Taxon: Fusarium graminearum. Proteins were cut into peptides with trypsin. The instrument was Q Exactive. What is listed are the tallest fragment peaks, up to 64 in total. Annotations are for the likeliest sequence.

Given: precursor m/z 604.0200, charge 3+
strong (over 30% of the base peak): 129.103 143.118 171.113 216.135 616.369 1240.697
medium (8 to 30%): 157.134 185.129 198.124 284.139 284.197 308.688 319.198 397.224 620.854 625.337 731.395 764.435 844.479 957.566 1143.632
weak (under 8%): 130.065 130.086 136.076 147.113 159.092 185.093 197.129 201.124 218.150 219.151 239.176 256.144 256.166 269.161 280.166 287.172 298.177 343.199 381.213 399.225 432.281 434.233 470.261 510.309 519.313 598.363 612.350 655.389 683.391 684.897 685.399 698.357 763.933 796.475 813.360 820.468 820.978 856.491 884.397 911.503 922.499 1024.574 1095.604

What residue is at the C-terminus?
Residue: lysine (K).

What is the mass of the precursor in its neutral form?
The value is 1809.038 Da, the product of (m/z − 1.00728) and 3.

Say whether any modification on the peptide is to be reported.
None.

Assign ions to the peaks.
616.369 y6 | 129.103 y1-H2O | 1240.697 y11 | 143.118 a2 | 171.113 b2 | 216.135 internal SK | 844.479 y8 | 731.395 y7 | 397.224 internal PWL | 284.139 internal PW | 957.566 y9 | 319.198 y3 | 625.337 internal PWLLD | 185.129 internal AL | 157.134 internal AL-CO | 620.854 y11 2+ | 284.197 b3 | 308.688 y6 2+ | 198.124 internal SK-H2O | 1143.632 y10 | 218.150 y2 | 598.363 y6-H2O | 147.113 y1 | 287.172 internal ASK | 159.092 immonium W | 685.399 y12 2+ iso1 | 684.897 y12 2+ | 130.086 y1-NH3 | 820.468 y15 2+ | 343.199 internal ALAS | 280.166 internal PSL-H2O | 470.261 internal PSLTA | 510.309 internal PWLL | 399.225 internal PSLT | 432.281 y4 | 763.933 y14 2+ | 256.144 internal PW-CO | 256.166 internal ALA | 519.313 y5 | 298.177 internal PSL | 201.124 y2-NH3 | 269.161 internal ASK-H2O | 185.093 internal PS

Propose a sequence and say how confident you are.
VALASKPWLLDPSLTAK
Estimated probability: 99%
Lower-ranked matches: none